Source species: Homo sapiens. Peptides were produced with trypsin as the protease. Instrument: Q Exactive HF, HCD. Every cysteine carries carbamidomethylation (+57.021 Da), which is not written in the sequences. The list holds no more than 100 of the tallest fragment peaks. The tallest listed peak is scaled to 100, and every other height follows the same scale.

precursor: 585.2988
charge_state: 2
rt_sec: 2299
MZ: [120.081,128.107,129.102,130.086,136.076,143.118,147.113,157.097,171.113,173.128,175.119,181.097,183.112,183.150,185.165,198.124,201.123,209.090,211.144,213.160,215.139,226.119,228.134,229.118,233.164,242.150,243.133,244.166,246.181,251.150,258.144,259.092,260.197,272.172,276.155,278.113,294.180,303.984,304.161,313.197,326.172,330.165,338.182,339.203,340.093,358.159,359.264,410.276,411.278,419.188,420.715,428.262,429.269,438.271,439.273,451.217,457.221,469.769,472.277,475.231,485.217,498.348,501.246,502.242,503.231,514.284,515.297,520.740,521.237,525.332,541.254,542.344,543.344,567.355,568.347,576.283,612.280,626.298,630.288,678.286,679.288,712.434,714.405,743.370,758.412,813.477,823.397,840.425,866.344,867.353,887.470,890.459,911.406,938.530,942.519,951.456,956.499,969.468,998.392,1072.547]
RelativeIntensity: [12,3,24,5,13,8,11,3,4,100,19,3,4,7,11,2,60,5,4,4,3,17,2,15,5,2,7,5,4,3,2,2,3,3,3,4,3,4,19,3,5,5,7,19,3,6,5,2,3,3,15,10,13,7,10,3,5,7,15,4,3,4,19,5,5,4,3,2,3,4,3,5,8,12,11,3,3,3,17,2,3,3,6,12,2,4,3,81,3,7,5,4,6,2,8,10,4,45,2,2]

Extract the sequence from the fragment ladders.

Precursor neutral mass is 1168.583 Da (m/z 585.2988, charge state 2+).

y ions, from the C-terminus, starting at water plus a proton (19.018):
y1 175.119: +156.101 = R
y2 338.182: +163.063 = Y
y3 501.246: +163.064 = Y
y4 630.288: +129.042 = E
y5 743.370: +113.082 = L/I
y6 840.425: +97.055 = P
y7 969.468: +129.043 = E
How far from the last y ion to MH+? 200.12 = a gap, perhaps L/I + S, or T + V

b ladder (N-terminus first), start = proton (1.007):
b2 201.123: +200.116 = a gap, perhaps L/I + S, or T + V
b3 330.165: +129.042 = E

These steps get as far as {200.116}EPLEYYR, leaving the gaps open. Read L as L or I.

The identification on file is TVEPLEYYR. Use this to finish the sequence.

TV weighs 200.116, for the gap of 200.116.
Its calculated mass is 1168.576 Da, and the precursor gives 1168.583.

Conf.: 99%
Fragment assignments: 136.076 (imm(Y)), 173.128 (a2), 175.119 (y1), 183.112 (b2-H2O), 183.150 (internal PL-CO), 201.123 (b2), 211.144 (internal PL), 215.139 (internal LE-CO), 243.133 (internal LE), 326.172 (internal VEP), 330.165 (b3), 338.182 (y2), 420.715 (y6++), 501.246 (y3), 612.280 (y4-H2O), 630.288 (y4), 743.370 (y5), 823.397 (y6-NH3), 840.425 (y6), 951.456 (y7-H2O), 969.468 (y7)
Likely interfering peptide: VEEVELPVEK, charge 2, m/z 585.82; its peaks: 147.113 (y1), 229.118 (b2), 276.155 (y2), 358.159 (b3), 472.277 (y4), 714.405 (y6), 942.519 (y8)